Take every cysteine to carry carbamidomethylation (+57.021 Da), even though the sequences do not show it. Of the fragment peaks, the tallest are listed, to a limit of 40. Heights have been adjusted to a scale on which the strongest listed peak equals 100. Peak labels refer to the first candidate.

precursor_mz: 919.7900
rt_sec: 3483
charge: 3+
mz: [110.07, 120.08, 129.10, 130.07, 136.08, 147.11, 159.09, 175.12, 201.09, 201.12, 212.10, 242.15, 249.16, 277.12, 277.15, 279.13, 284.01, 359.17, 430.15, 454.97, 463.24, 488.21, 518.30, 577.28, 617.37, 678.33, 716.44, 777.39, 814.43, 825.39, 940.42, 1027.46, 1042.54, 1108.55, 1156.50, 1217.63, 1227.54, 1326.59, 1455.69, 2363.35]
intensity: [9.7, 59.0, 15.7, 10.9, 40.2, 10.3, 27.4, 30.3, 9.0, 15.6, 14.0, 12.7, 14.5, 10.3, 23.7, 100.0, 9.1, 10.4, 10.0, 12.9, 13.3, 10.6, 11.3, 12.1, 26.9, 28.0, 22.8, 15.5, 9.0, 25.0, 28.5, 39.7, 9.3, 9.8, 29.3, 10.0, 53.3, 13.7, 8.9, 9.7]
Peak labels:
147.11,y1
463.24,y4
577.28,y5
678.33,y6
825.39,y7
940.42,y8
1027.46,y9
1156.50,y10
1227.54,y11
1326.59,y12
277.15,b2
518.30,b4
617.37,b5
716.44,b6
129.10,y1-H2O
249.16,a2
201.09,internal AE
212.10,internal NP
242.15,internal LQ
277.12,internal FE
359.17,internal PNF
488.21,internal PNFE
120.08,imm(F)
136.08,imm(Y)
Match: YILQVVINPNFEVAESDFTNNAMK via the M+1 peak
Confidence: 0.40
Lower-ranked matches: YILQVVIN[Deamidated]PNFEVAESDFTNNAMK, 0.25; YILQVVINPN[Deamidated]FEVAESDFTNNAMK, 0.25
From protein: Lysyl oxidase homolog 3 (LOXL3, P58215)
Location: 689-712
Protein's organism: Homo sapiens
Measured neutral mass: 2756.348 Da (M+1 peak)

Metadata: Sample organism: Homo sapiens. Fragmentation by HCD.